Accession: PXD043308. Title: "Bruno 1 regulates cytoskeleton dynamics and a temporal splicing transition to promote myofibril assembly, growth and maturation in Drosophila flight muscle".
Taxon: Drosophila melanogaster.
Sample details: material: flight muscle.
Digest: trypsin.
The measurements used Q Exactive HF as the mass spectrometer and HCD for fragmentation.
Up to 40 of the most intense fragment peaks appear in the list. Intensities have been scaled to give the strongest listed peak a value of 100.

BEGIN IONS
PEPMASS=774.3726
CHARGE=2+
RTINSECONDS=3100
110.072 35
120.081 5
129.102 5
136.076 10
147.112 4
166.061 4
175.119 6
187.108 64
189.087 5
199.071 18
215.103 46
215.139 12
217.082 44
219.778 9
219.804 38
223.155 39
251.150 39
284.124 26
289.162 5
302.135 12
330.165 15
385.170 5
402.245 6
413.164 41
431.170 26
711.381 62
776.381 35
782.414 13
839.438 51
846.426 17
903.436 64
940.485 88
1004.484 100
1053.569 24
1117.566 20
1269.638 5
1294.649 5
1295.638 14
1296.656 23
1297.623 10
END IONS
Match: DVSEITGAPEM(ox)LGGR, probability 99%
Elemental formula: C63H106N18O25S
Theoretical neutral mass: 1546.7297 Da
Mass error: +0.6 ppm
Explained intensity: 69%
Bond coverage: 8 of 14
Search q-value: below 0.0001
Species: Drosophila melanogaster
Residues whose order the peaks leave open: D1-V2, G7-M11
Matched peaks: 1004.48 is y10; 940.49 is y10-CH4SO; 187.11 is a2; 903.44 is y9; 711.38 is y7-CH4SO; 839.44 is y9-CH4SO; 215.10 is b2; 217.08 is internal SE; 413.16 is b4-H2O; 284.12 is b3-H2O; 1053.57 is y11-CH4SO; 1117.57 is y11; 199.07 is internal SE-H2O; 330.17 is internal SEI; 782.41 is y8-CH4SO; 302.14 is b3; 215.14 is internal IT; 402.25 is y4; 175.12 is y1; 289.16 is y3; 189.09 is internal SE-CO; 1269.64 is y13-CH4SO